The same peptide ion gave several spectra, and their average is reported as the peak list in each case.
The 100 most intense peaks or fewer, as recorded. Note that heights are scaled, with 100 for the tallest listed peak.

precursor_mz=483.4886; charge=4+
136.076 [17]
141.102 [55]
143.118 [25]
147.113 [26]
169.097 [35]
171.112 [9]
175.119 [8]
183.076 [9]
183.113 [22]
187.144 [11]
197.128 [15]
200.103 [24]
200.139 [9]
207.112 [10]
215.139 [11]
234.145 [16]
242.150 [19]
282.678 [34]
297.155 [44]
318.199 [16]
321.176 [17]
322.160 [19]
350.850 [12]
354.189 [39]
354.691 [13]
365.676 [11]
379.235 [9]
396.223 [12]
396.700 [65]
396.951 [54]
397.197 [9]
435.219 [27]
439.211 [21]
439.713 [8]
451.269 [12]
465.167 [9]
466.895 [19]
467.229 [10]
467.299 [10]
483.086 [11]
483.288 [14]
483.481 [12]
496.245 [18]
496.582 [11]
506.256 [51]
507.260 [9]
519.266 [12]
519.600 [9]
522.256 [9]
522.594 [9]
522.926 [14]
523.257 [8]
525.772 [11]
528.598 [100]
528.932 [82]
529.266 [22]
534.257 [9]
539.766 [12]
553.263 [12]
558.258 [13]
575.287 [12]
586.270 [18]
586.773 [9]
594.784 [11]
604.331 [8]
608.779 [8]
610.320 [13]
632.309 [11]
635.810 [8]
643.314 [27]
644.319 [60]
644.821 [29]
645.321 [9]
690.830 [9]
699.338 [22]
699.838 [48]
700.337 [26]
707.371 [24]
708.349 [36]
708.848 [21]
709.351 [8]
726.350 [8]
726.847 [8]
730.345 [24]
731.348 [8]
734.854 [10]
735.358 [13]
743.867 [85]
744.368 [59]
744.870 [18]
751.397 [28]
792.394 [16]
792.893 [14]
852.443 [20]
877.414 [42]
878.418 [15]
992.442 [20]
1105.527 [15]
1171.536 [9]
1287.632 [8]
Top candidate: [+42.0106]-AGLPAQVM[+15.9949]IDFSHANSSK
Certainty: 0.98
Theoretical neutral mass: 1929.9255 Da
Explained intensity: 24%
Bonds covered: 10 of 17
From protein: Phospho-2-dehydro-3-deoxyheptonate aldolase, Phe-sensitive (aroG, P0AB91)
Position in protein: 256-273
Organism: Escherichia coli
Order not fixed by the main ion series: A1-M8
Interpreted peaks: 147.113 [y1], 234.145 [y2], 321.176 [y3], 435.219 [y4], 506.256 [y5], 643.314 [y6], 322.160 [y6²⁺], 730.345 [y7], 365.676 [y7²⁺], 877.414 [y8], 439.211 [y8²⁺], 992.442 [y9], 1105.527 [y10], 553.263 [y10²⁺], 1287.632 [y12-CH4SO], 483.481 [precursor⁴⁺], 644.319 [precursor³⁺], 297.155 [int(PAQ)], 396.223 [int(PAQV)], 439.713 [y8²⁺ iso1], 507.260 [y5 iso1], 731.348 [y7 iso1], 878.418 [y8 iso1]

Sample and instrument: Organism of origin: Escherichia coli. Fragmentation was carried out by HCD.